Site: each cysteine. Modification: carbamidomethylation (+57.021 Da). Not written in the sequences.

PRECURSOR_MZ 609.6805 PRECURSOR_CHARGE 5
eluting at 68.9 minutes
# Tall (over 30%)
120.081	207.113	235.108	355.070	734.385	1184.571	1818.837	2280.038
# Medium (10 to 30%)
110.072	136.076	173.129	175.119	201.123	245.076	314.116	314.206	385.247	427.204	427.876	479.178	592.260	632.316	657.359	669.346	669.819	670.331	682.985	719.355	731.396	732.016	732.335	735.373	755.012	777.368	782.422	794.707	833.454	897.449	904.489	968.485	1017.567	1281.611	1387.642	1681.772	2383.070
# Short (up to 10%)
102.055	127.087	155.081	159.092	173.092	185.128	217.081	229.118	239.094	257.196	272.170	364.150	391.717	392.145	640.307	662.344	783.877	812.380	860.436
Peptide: SFEDLATSFEVHDEVGPSEADINKHDR, 99%
Formula: C130H194N36O49; Precursor mass error: -4.4 ppm; Matched intensity: 57%; From protein: Dynein heavy chain at 16F (Dhc16F, Q9VWZ3); Location: 413-439
Interpreted peaks:
ion	m/z
E immonium	102.06
H immonium	110.07
F immonium	120.08
internal GP-CO	127.09
internal GP	155.08
internal AT	173.09
y(1)	175.12
internal LA	185.13
a(2)	207.11
internal SE	217.08
internal DL	229.12
b(2)	235.11
internal ED	245.08
b(3)	364.15
y(6)++	391.72
internal FED	392.15
y(3)	427.20
y(11)+++	427.88
b(4)	479.18
b(5)	592.26
y(11)-H2O++	632.32
y(5)	669.35
y(12)++	669.82
y(18)+++	682.99
y(13)++	719.36
y(19)+++	732.02
y(6)	782.42
y(14)++	783.88
y(21)+++	794.71
y(7)	897.45
y(8)	968.49
y(10)	1184.57
y(11)	1281.61
y(15)	1681.77
y(16)	1818.84
Looks chimeric with: SILAVGYEIPR, 2+, precursor 609.35. Ions: b(2) 201.12, y(2) 272.17, b(3) 314.21, b(4) 385.25, y(6) 734.39, y(7) 833.45, y(8) 904.49, y(9) 1017.57

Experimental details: Source species: Drosophila melanogaster. Sample details: strain: w1118; material: sperm from seminal vesicles; time: 7 days old; medium: cornmeal medium. Proteins were digested with trypsin. Measurements were performed with Q Exactive as the instrument.